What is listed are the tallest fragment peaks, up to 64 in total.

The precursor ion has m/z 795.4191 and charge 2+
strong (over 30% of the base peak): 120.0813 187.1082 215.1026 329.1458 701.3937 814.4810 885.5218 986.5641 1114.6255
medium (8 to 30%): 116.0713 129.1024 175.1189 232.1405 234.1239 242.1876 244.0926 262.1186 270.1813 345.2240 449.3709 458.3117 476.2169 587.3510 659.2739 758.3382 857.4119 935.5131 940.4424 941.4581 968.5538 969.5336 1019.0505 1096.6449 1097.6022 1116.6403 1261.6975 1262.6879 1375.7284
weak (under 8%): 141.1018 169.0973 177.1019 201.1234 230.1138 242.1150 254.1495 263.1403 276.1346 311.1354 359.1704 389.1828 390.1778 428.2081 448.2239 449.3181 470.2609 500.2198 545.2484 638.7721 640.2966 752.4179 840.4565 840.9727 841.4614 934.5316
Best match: N[Deamidated]VNFQTAINEILGR
Match confidence: near certain
Modified residues: deamidation on N1; Theoretical neutral mass: 1588.8209 Da; Error: +1.7 ppm; Share of listed intensity explained: 72%; Bond coverage: 12 of 13; Observed mass: 1588.824 Da; Order taken from the database: N1-V2
Peaks accounted for: {"y1": 175.1189, "y2": 232.1405, "y3": 345.2240, "y4": 458.3117, "y5": 587.3510, "y6": 701.3937, "y7": 814.4810, "y8": 885.5218, "y9": 986.5641, "y10": 1114.6255, "y11": 1261.6975, "y12": 1375.7284, "b2": 215.1026, "b3": 329.1458, "b4": 476.2169, "y9-H2O": 968.5538, "y9-NH3": 969.5336, "y10-NH3": 1097.6022, "b3-H2O": 311.1354, "b7-H2O": 758.3382, "a2": 187.1082, "QT internal": 230.1138, "NF-CO internal": 234.1239, "NE internal": 244.0926, "NF internal": 262.1186, "FQ internal": 276.1346, "NFQ internal": 390.1778, "INEI internal": 470.2609, "imm. F": 120.0813}

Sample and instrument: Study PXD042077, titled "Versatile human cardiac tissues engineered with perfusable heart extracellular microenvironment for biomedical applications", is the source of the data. Sample source (organism): Sus scrofa domesticus. Experimental condition: material: decellularized heart extracellular matrix hydrogel. Digestion: trypsin. For these measurements the instrument was Q Exactive HF and fragmentation was done by HCD.